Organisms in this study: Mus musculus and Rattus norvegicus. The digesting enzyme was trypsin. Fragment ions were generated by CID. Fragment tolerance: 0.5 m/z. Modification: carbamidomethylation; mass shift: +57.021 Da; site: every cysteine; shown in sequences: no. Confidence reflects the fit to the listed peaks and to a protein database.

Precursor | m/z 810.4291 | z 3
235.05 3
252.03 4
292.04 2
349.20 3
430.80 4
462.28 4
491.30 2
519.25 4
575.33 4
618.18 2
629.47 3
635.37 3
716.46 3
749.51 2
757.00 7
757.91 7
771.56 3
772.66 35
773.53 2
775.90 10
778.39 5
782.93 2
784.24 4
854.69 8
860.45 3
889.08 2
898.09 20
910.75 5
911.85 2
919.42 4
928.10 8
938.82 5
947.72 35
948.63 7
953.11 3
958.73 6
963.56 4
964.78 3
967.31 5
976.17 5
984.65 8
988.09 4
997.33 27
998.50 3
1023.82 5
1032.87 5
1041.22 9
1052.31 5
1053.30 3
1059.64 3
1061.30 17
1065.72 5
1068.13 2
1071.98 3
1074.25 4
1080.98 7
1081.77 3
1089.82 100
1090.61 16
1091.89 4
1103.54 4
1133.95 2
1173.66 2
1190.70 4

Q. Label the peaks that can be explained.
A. 349.20 y3, 462.28 y4, 575.33 y5, 860.45 y7, 1103.54 y10, 1190.70 y11, 716.46 y13 2+, 898.09 y16 2+, 947.72 y17 2+, 997.33 y18 2+, 1061.30 y19 2+, 1089.82 y20 2+, 252.03 b2, 635.37 b6, 928.10 b17 2+, 984.65 b18 2+, 1041.22 b19 2+, 235.05 b2-NH3, 519.25 b5-NH3, 772.66 y21 3+ or y14 2+, 854.69 y15 2+ or b16-H2O 2+

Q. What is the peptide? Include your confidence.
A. NHGQVVSYLLQSGADREILTTK
Posterior probability: 99%
Could also be: none found